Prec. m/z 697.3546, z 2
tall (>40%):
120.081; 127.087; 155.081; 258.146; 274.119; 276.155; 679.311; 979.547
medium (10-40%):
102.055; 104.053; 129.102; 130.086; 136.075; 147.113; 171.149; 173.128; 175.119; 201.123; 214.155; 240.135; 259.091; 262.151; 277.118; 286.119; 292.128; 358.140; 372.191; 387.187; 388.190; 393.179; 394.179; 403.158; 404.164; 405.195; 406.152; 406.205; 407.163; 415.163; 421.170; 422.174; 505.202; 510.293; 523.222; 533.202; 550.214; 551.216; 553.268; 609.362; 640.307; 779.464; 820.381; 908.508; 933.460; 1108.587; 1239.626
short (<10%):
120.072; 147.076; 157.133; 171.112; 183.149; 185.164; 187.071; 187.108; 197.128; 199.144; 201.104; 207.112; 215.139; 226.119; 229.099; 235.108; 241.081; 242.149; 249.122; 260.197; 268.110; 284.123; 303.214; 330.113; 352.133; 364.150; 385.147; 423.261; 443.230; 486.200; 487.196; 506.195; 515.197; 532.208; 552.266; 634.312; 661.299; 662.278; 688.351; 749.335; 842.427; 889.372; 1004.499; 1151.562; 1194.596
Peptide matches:
1) GPMEAEGIVSYLK, probability 0.99
Theoretical neutral mass: 1392.6959 Da | Precursor mass error: -0.9 ppm | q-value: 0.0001 | Protein's organism: Marchantia polymorpha | Precursor neutral mass: 1392.695 Da
Annotated peaks:
147.11  y1+
260.20  y2+
423.26  y3+
510.29  y4+
609.36  y5+
779.46  y7+
908.51  y8+
979.55  y9+
1108.59  y10+
1239.63  y11+
155.08  b2+
286.12  b3+
415.16  b4+
486.20  b5+
129.10  y1-H2O+
130.09  y1-NH3+
268.11  b3-H2O+
127.09  a2+
688.35  precursor-H2O++
358.14  int PME
102.06  Imm-E
104.05  Imm-M
136.08  Imm-Y

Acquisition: Source species: Marchantia polymorpha. Recorded for this sample: run type: fraction series; material: thallus with rhizoids; pooled conditions: Tak-1, Tak-2, Mpfer-1, Mpmri-1; extract: strong cation exchange fractionation; fraction: SCX fraction 6. The protease used was trypsin. The mass spectrometer used was Q Exactive Plus, with HCD as the fragmentation method.